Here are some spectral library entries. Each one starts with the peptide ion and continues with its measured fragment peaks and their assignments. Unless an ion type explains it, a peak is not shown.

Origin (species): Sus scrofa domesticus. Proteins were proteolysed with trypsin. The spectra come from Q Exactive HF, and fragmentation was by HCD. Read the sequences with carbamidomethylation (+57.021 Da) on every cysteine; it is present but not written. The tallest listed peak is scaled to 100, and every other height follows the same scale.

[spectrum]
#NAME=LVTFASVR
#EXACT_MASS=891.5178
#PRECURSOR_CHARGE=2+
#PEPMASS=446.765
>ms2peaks
mz=120.081 int=12 "imm(F)"
mz=158.092 int=4 "y1-NH3"
mz=175.118 int=23 "y1"
mz=185.165 int=70 "a2"
mz=213.159 int=15 "b2"
mz=257.160 int=4 "y2-NH3"
mz=344.197 int=6 "y3-NH3"
mz=361.218 int=6 "y3"
mz=432.254 int=31 "y4"
mz=579.326 int=24 "y5"
mz=680.370 int=100 "y6"
mz=761.432 int=5 "y7-H2O"
mz=779.436 int=9 "y7"
Estimated probability: 99%

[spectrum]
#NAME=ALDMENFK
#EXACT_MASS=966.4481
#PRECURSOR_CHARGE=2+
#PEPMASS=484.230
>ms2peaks
mz=120.080 int=53 "imm(F)"
mz=129.102 int=39 "y1-H2O"
mz=130.086 int=12 "y1-NH3"
mz=147.112 int=17 "y1"
mz=157.133 int=100 "a2"
mz=185.128 int=21 "b2"
mz=294.179 int=18 "y2"
mz=391.199 int=12 "y3-NH3"
mz=408.223 int=25 "y3"
mz=668.306 int=23 "y5"
mz=783.329 int=47 "y6"
Estimated probability: 99%